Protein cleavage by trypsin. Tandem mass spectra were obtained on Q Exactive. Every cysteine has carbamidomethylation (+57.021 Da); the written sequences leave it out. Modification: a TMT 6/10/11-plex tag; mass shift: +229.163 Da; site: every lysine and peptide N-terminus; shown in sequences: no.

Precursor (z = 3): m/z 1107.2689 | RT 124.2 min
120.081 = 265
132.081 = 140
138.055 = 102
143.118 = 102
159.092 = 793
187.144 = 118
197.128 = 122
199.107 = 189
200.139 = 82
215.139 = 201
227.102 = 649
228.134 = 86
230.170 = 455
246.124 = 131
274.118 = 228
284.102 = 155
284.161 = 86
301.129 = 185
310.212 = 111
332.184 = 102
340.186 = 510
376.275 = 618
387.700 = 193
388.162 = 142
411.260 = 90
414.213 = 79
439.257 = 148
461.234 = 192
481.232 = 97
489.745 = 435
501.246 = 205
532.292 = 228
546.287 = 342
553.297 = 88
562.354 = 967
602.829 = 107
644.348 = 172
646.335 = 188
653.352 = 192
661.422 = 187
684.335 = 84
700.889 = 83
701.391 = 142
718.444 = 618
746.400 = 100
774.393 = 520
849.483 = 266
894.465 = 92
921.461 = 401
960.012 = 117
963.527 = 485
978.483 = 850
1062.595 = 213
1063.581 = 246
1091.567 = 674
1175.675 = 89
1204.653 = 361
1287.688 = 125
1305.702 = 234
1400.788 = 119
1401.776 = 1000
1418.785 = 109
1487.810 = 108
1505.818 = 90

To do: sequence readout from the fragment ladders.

The precursor at m/z 1107.2689, charge 3+, has a neutral mass of 3318.785 Da.

y ions, from the C-terminus, starting at water plus a proton (19.018):
y1 376.275: +357.257 = K(+229.16)
y2 562.354: +186.079 = W
y3 661.422: +99.068 = V
y4 718.444: +57.022 = G
y5 849.483: +131.039 = M
y6 963.527: +114.044 = N
y7 1062.595: +99.068 = V
y8 1175.675: +113.080 = L/I
y10 1401.776: +226.101 = a gap that fits E + P (order open)
MH+ exceeds the last y ion by 1918.02, corresponding to a gap, not read here

The b ladder begins at 1.007 (a proton) and is read from the N-terminus:
b? 532.292: +531.285 = a gap, not read here
b? 646.335: +114.043 = N
b? 774.393: +128.058 = Q
b? 921.461: +147.068 = F
b? 978.483: +57.022 = G
b? 1091.567: +113.084 = L/I
b? 1204.653: +113.086 = L/I
b? 1305.702: +101.049 = T
b? 1418.785: +113.083 = L/I
b? 1505.818: +87.033 = S

Across the two ladders, b 1505.818 to the complement of y 1401.776: 413.21 = a gap, not read here

Partial sequence: [gap 531.285]NQFGLLTLS[gap 413.21][gap 226.101]LVNMGVWK. Leu and Ile weigh the same, so both are written L.

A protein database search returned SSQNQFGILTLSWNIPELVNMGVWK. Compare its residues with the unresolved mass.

[TMT6plex]-SSQ accounts for the 531.285 gap (calc. 531.286).
WNI accounts for the 413.21 gap (calc. 413.206).
PE accounts for the 226.101 gap (calc. 226.095).
Its calculated mass is 3318.784 Da, and the precursor gives 3318.785.

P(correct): 0.99
Peak identities: 1401.776 (y10); 562.354 (y2); 978.483 (b7); 159.092 (immonium W); 1091.567 (b8); 227.102 (internal PE); 376.275 (y1); 718.444 (y4); 774.393 (b5); 340.186 (internal IPE); 963.527 (y6); 230.170 (whole tag); 921.461 (b6); 1204.653 (b9); 849.483 (y5); 120.081 (immonium F); 1305.702 (b10); 274.118 (internal SW); 532.292 (b3); 1062.595 (y7); 501.246 (internal LSWN); 215.139 (internal LT); 199.107 (internal PE-28); 646.335 (b4); 661.422 (y3); 301.129 (internal WN); 644.348 (y9-17(2+)); 439.257 (internal PELV); 701.391 (y10(2+)); 388.162 (internal SWN); 246.124 (internal SW-28); 1287.688 (b10-18); 197.128 (internal LT-18); 187.144 (internal LT-28); 1418.785 (b11); 1487.810 (b12-18); 746.400 (a5); 1505.818 (b12); 1175.675 (y8); 553.297 (internal PELVN); 228.134 (internal NI); 684.335 (internal PELVNM); 200.139 (internal NI-28); 414.213 (internal WNI)